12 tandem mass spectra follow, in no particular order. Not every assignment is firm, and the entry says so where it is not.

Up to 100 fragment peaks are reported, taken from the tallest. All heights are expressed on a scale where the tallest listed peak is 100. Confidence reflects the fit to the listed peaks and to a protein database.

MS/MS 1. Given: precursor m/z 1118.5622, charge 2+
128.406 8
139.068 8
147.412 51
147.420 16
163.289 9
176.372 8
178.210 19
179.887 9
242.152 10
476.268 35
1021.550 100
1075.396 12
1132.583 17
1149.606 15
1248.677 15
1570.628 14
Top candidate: LQGGEC[Carbamidomethyl]TLEVQPATYISEIK
Conf.: 0.90
Calculated mass: 2235.1093 Da
Bonds covered: 5 of 19
Precursor neutral mass: 2235.110 Da
Fragment assignments: 476.268 = y4; 1021.550 = y9; 1149.606 = y10; 1248.677 = y11; 242.152 = b2; 1132.583 = y10-NH3

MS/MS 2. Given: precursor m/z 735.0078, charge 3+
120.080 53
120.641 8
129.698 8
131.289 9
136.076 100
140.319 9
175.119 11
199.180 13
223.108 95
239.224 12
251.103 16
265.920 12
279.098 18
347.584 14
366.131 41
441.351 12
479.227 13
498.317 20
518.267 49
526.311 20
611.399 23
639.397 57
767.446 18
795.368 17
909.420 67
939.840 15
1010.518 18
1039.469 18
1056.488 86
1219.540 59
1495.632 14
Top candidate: SYDYLLSAAYFNNYQTNR
Conf.: 0.90
Calculated mass: 2202.0018 Da
Bonds covered: 8 of 17
Precursor neutral mass: 2202.002 Da
Fragment assignments: 175.119 = y1; 518.267 = y4; 795.368 = y6; 909.420 = y7; 1056.488 = y8; 1219.540 = y9; 251.103 = b2; 366.131 = b3; 1039.469 = y8-NH3; 223.108 = a2; 279.098 = YD internal; 120.080 = imm(F); 136.076 = imm(Y)

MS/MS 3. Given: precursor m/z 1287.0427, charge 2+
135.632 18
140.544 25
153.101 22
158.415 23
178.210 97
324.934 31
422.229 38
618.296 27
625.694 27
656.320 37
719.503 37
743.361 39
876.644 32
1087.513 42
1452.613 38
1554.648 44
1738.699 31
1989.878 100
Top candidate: LSEFNDENATSDYSAGESSFSSTK
Conf.: 0.60
Also possible: something else (0.40)
Precursor neutral mass: 2572.071 Da
Fragment assignments: 422.229 = y4; 656.320 = y6; 743.361 = y7; 1452.613 = y14

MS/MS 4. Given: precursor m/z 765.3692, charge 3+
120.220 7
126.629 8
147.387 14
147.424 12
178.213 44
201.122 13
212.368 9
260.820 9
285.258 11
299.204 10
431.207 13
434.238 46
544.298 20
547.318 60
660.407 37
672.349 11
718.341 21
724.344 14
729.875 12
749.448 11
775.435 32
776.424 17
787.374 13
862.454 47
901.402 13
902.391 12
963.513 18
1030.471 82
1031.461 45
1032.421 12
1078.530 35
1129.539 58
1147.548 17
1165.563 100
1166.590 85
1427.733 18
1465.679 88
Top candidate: KGNMIQDNEVSDTSDIITSAR
Conf.: 0.99
Calculated mass: 2293.0856 Da
Bonds covered: 14 of 20
Precursor neutral mass: 2293.086 Da
Fragment assignments: 434.238 = y4; 547.318 = y5; 660.407 = y6; 775.435 = y7; 862.454 = y8; 963.513 = y9; 1078.530 = y10; 1165.563 = y11; 431.207 = b4; 544.298 = b5; 672.349 = b6; 787.374 = b7; 901.402 = b8; 1030.471 = b9; 1129.539 = b10; 1147.548 = y11-H2O

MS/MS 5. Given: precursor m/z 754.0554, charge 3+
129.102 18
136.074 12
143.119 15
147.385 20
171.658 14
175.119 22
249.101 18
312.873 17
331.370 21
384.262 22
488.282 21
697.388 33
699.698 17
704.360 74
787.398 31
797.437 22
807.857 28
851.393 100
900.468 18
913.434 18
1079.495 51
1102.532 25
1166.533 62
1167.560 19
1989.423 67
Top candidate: KIAAPSEVQGLSDIM[Oxidation]SEEIAR
Conf.: 0.90
Calculated mass: 2259.1417 Da
Bonds covered: 8 of 20
Precursor neutral mass: 2259.144 Da
Fragment assignments: 175.119 = y1; 488.282 = y4; 704.360 = y6; 851.393 = y7; 1079.495 = y9; 1166.533 = y10; 384.262 = b4; 697.388 = b7; 787.398 = y7-CH4SO; 1102.532 = y10-CH4SO

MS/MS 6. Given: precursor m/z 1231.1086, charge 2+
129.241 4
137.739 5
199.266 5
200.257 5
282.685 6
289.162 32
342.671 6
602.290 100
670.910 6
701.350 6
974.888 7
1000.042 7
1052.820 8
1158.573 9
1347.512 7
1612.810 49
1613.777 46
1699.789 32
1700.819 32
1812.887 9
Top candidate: ALETAYLSPELDDQTLVPTDGGR
Conf.: 0.90
Calculated mass: 2460.2020 Da
Bonds covered: 7 of 22
Precursor neutral mass: 2460.203 Da
Fragment assignments: 289.162 = y3; 602.290 = y6; 701.350 = y7; 1158.573 = y11; 1612.810 = y15; 1699.789 = y16; 1812.887 = y17

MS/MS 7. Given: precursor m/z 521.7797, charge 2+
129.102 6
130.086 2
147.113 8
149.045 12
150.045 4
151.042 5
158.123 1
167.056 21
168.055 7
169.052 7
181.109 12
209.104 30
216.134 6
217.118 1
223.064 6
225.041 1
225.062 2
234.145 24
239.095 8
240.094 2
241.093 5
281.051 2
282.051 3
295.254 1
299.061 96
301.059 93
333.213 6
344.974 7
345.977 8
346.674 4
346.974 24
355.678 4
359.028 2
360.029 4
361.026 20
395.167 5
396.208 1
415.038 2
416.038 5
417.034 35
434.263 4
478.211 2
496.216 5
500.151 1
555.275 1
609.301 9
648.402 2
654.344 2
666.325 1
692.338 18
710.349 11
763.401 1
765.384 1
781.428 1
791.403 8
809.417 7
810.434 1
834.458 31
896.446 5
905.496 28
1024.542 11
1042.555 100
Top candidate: HAGETLTVSK
Conf.: 0.99
Calculated mass: 1041.5455 Da
Bonds covered: 8 of 9
Precursor neutral mass: 1041.545 Da
Fragment assignments: 147.113 = y1; 234.145 = y2; 333.213 = y3; 434.263 = y4; 834.458 = y8; 905.496 = y9; 209.104 = b2; 395.167 = b4; 496.216 = b5; 609.301 = b6; 710.349 = b7; 355.678 = b7++; 809.417 = b8; 896.446 = b9; 129.102 = y1-H2O; 130.086 = y1-NH3; 216.134 = y2-H2O; 217.118 = y2-NH3; 692.338 = b7-H2O; 346.674 = b7-H2O++; 791.403 = b8-H2O; 396.208 = b8-H2O++; 181.109 = a2; 1042.555 = precursor

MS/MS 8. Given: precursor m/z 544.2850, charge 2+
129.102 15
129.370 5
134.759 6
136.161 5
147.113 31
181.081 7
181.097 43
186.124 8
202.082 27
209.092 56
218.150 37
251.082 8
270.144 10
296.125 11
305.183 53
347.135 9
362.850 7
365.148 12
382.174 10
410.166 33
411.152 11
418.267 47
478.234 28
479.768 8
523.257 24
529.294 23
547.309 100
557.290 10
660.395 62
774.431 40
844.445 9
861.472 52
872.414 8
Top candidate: EPSNIELSAK
Conf.: 0.99
Calculated mass: 1086.5557 Da
Bonds covered: 9 of 9
Precursor neutral mass: 1086.555 Da
Fragment assignments: 147.113 = y1; 218.150 = y2; 305.183 = y3; 418.267 = y4; 547.309 = y5; 660.395 = y6; 774.431 = y7; 861.472 = y8; 479.768 = y9++; 129.102 = y1-H2O; 529.294 = y5-H2O; 844.445 = y8-NH3; 209.092 = b2-H2O; 296.125 = b3-H2O; 410.166 = b4-H2O; 411.152 = b4-NH3; 523.257 = b5-H2O; 202.082 = SN internal

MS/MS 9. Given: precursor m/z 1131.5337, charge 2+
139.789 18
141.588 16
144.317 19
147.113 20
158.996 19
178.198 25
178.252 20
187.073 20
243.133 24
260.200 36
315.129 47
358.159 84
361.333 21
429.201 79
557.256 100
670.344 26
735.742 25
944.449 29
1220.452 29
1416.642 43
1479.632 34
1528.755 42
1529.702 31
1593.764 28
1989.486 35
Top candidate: LEDAQIILDQDHYGM[Oxidation]EDIK
Conf.: 0.90
Calculated mass: 2261.0522 Da
Bonds covered: 8 of 18
Precursor neutral mass: 2261.053 Da
Fragment assignments: 147.113 = y1; 260.200 = y2; 1479.632 = y12; 243.133 = b2; 358.159 = b3; 429.201 = b4; 557.256 = b5; 670.344 = b6; 944.449 = y16-NH3++; 1593.764 = b14-H2O; 187.073 = DA internal; 315.129 = DAQ internal

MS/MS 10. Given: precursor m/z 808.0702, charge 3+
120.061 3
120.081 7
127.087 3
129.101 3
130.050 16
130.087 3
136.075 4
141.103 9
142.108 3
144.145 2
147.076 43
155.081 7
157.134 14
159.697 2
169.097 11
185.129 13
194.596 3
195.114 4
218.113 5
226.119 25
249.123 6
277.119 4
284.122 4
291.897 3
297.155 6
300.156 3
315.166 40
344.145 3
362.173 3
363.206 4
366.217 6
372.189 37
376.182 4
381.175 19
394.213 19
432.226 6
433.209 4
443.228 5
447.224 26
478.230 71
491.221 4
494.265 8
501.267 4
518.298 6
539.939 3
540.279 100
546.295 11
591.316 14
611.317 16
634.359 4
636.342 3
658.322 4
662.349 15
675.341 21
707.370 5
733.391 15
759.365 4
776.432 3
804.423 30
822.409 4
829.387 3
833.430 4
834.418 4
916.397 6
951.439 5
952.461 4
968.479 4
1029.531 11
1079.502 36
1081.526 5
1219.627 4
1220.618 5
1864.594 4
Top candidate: ALFDVEFEQPPPADLAAAPAGPAQ
Conf.: 0.99
Calculated mass: 2421.1852 Da
Bonds covered: 14 of 23
Precursor neutral mass: 2421.189 Da
Fragment assignments: 147.076 = y1; 218.113 = y2; 315.166 = y3; 372.189 = y4; 443.228 = y5; 540.279 = y6; 611.317 = y7; 185.129 = b2; 447.224 = b4; 546.295 = b5; 675.341 = b6; 822.409 = b7; 951.439 = b8; 1079.502 = b9; 130.050 = y1-NH3; 297.155 = y3-H2O; 157.134 = a2; 518.298 = a5; 127.087 = GP-CO internal; 141.103 = PA-CO internal; 155.081 = GP internal; 169.097 = PA internal; 195.114 = PP internal; 226.119 = QP internal; 249.123 = EF-CO internal; 277.119 = EF internal; 284.122 = PAD internal; 300.156 = ADL internal; 344.145 = DVE internal; 362.173 = FDV internal; 363.206 = PPPA internal; 381.175 = PPAD internal; 478.230 = PPPAD internal; 494.265 = PPADL internal; 591.316 = PPPADL internal; 120.081 = imm(F)

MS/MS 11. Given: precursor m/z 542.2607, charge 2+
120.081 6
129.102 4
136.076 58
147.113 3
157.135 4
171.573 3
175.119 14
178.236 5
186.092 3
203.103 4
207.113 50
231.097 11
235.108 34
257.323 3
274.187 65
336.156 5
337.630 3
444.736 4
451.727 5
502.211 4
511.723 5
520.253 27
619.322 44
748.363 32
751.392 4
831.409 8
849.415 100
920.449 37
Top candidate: YATEVMDVR
Conf.: 0.99
Calculated mass: 1082.5066 Da
Bonds covered: 7 of 8
Precursor neutral mass: 1082.507 Da
Fragment assignments: 175.119 = y1; 274.187 = y2; 520.253 = y4; 619.322 = y5; 748.363 = y6; 849.415 = y7; 920.449 = y8; 235.108 = b2; 336.156 = b3; 831.409 = y7-H2O; 451.727 = y8-H2O++; 207.113 = a2; 203.103 = TE-CO internal; 231.097 = TE internal; 136.076 = imm(Y)

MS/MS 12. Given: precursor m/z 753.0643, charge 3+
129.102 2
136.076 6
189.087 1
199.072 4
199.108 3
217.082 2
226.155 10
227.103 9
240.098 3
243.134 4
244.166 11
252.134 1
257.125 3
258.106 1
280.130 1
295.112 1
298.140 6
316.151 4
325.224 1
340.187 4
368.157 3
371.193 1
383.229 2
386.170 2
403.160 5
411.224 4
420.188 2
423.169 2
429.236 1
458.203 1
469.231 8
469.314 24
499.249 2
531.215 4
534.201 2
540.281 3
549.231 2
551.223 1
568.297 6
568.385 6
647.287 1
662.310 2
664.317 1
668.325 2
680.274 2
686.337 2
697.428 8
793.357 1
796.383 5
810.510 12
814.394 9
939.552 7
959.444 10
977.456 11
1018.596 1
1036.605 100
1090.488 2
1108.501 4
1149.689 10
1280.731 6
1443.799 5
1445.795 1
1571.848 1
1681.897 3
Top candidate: ESVLEQQYMIPEIEVPKPK
Conf.: 0.99
Calculated mass: 2256.1712 Da
Bonds covered: 14 of 18
Precursor neutral mass: 2256.171 Da
Fragment assignments: 244.166 = y2; 469.314 = y4; 568.385 = y5; 697.428 = y6; 810.510 = y7; 939.552 = y8; 1036.605 = y9; 1149.689 = y10; 1280.731 = y11; 1443.799 = y12; 1571.848 = y13; 217.082 = b2; 316.151 = b3; 429.236 = b4; 686.337 = b6; 814.394 = b7; 977.456 = b8; 1108.501 = b9; 129.102 = y1-H2O; 226.155 = y2-H2O; 1018.596 = y9-H2O; 1681.897 = y14-H2O; 199.072 = b2-H2O; 298.140 = b3-H2O; 411.224 = b4-H2O; 668.325 = b6-H2O; 796.383 = b7-H2O; 959.444 = b8-H2O; 1090.488 = b9-H2O; 189.087 = a2; 199.108 = PE-CO internal; 227.103 = PE internal; 243.134 = LE internal; 257.125 = QQ internal; 295.112 = YM internal; 325.224 = VPK internal; 340.187 = IPE internal; 368.157 = EQQ-H2O internal; 371.193 = LEQ internal; 386.170 = EQQ internal; 420.188 = QQY internal; 423.169 = QYM internal; 469.231 = PEIE internal; 499.249 = LEQQ internal; 549.231 = EQQY internal; 568.297 = PEIEV internal; 136.076 = imm(Y)

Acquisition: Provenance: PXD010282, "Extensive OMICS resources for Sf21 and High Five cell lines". Species in the dataset: Spodoptera frugiperda and Trichoplusia ni. The peptides come from proteins digested with trypsin. The software merged each recognised isotope cluster into one peak at charge 1.